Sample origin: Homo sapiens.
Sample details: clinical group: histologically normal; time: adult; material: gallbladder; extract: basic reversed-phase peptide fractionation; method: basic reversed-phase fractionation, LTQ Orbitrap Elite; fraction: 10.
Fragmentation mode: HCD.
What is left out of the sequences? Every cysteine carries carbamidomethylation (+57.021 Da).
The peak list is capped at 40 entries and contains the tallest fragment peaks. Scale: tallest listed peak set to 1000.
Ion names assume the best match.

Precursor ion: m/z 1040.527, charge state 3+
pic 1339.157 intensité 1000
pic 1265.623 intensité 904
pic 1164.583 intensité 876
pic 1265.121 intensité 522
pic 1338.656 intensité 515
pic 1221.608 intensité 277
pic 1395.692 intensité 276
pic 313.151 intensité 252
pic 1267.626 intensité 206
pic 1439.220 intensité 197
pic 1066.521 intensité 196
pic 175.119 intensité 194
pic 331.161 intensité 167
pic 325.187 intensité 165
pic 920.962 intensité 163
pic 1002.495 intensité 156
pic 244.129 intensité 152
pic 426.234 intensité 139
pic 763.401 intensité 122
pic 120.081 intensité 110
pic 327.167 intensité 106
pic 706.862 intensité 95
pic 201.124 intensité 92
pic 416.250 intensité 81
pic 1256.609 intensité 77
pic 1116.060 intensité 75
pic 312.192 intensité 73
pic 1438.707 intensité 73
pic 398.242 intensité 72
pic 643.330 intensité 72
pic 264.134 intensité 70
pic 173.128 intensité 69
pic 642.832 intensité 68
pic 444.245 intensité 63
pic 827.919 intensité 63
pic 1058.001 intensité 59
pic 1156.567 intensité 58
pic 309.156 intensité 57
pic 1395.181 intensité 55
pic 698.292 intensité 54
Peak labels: y1 175.12, y10²⁺ 642.83, y11²⁺ 706.86, y12²⁺ 763.40, y13²⁺ 827.92, y14²⁺ 920.96, y15²⁺ 1002.50, y16²⁺ 1066.52, y17²⁺ 1116.06, y18²⁺ 1164.58, y19²⁺ 1221.61, y20²⁺ 1265.12, y21²⁺ 1338.66, y23²⁺ 1438.71, b3 244.13, b4 331.16, b5 444.25, y10-NH3 1267.63, y11-NH3 1395.69, y16-NH3²⁺ 1058.00, y20-NH3²⁺ 1256.61, b4-H2O 313.15, b5-H2O 426.23, a5 416.25, internal SL-CO 173.13, internal SL 201.12, internal PVQ 325.19, Imm-F 120.08, y10²⁺ iso1 643.33, y20²⁺ iso1 1265.62, y21²⁺ iso1 1339.16, y23²⁺ iso1 1439.22
Assignment: SGVSLFSNPVQYWEIQPSTFRCVYVR
ID confidence: secure, 99%
Mods: only the fixed ones
Chemical formula: C143H211N37O40S
Theoretical neutral mass: 3118.5335 Da
Share of listed intensity explained: 93%
Protein match: Decorin (DCN, P07585)
Residues: 325-350
Residues whose order the peaks leave open: S1-V3, P17-V25